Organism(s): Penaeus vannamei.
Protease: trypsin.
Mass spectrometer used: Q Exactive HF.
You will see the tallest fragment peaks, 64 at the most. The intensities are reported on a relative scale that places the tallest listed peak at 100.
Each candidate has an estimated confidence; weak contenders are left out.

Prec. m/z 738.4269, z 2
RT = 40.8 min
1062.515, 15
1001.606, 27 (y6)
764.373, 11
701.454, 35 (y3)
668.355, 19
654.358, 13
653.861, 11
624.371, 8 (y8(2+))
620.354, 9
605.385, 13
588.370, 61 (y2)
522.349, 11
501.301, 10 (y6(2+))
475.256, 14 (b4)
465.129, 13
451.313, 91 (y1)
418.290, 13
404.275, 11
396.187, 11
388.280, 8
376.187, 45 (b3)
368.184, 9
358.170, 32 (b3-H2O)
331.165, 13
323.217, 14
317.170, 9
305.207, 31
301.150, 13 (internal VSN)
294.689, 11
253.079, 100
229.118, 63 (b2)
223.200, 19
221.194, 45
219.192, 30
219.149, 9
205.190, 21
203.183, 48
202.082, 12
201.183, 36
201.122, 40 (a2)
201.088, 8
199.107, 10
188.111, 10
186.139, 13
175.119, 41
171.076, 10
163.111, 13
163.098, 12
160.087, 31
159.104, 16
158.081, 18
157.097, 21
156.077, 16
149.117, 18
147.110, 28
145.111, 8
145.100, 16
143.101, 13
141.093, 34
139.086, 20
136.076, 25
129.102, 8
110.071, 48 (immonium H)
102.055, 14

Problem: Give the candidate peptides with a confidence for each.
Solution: DLFVSNVIHK(itraq8)
Match confidence: almost certain, 99%